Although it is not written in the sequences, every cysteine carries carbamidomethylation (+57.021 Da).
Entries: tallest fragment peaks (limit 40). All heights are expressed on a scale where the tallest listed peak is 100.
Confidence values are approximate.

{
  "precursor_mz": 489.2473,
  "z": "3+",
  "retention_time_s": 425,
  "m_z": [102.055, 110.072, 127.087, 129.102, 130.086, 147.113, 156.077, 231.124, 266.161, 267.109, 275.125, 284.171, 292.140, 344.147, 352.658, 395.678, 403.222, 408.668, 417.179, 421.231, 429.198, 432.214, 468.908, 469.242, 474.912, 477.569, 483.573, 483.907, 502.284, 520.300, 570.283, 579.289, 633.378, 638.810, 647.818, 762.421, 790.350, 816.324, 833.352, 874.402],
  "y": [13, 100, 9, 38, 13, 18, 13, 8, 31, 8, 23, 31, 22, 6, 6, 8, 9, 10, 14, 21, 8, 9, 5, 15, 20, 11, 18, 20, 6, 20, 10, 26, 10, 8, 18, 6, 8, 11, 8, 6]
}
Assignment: [+43.0058]-KHHEEEIVHHK
Confidence in the match: high, 99%
Formula: C63H96N22O19
Precursor mass error: -1.5 ppm
Explained intensity: 83%
Organism: Homo sapiens
Stretches of unproven order: H3-E5
Peak annotations: 147.113 = y(1); 284.171 = y(2); 421.231 = y(3); 520.300 = y(4); 633.378 = y(5); 762.421 = y(6); 579.289 = y(9)^2; 647.818 = y(10)^2; 432.214 = y(10)^3; 352.658 = b(5)^2; 833.352 = b(6); 417.179 = b(6)^2; 129.102 = y(1)-H2O; 130.086 = y(1)-NH3; 266.161 = y(2)-H2O; 403.222 = y(3)-H2O; 570.283 = y(9)-H2O^2; 638.810 = y(10)-H2O^2; 292.140 = b(2)-NH3; 429.198 = b(3)-NH3; 344.147 = b(5)-NH3^2; 816.324 = b(6)-NH3; 408.668 = b(6)-NH3^2; 483.573 = p-NH3^3; 267.109 = HE internal; 275.125 = HH internal; 102.055 = E immonium; 110.072 = H immonium; 483.907 = p-NH3^3 iso1

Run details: Sample source (organism): Homo sapiens. Enzymatic digestion was performed using trypsin. The spectra were recorded with HCD fragmentation.